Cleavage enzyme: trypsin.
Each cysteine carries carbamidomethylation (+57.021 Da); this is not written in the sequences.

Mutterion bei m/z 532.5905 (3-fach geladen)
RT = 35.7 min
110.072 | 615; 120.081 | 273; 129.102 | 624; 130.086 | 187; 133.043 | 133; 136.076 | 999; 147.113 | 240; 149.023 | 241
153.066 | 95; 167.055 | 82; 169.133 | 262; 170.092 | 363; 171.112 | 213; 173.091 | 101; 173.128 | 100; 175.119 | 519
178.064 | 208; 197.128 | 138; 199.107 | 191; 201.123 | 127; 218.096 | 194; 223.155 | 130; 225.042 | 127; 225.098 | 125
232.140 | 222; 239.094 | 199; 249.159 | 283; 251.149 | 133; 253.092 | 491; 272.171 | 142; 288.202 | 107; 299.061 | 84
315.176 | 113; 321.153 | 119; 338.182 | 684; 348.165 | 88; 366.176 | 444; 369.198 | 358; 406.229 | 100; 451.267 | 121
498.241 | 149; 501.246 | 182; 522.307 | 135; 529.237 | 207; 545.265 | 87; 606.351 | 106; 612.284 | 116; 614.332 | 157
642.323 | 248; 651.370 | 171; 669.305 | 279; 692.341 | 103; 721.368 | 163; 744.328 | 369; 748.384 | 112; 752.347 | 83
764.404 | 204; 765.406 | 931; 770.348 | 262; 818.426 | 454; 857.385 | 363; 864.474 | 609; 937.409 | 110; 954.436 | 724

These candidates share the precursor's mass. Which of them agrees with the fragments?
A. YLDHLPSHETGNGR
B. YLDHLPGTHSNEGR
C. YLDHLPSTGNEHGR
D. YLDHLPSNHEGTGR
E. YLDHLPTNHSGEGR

YLDHLPSTGNEHGR, option C.

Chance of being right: 99%
Peaks accounted for:
ion	m/z
y_1	175.119
y_2	232.140
y_3	369.198
y_4	498.241
y_5	612.284
y_6	669.305
y_7	770.348
y_8	857.385
y_9	954.436
b_4	529.237
b_5	642.323
y_7-H2O	752.347
y_9-NH3	937.409
b_6-H2O	721.368
a_2	249.159
a_4	501.246
a_5	614.332
internal LDH	366.176
H immonium	110.072
Y immonium	136.076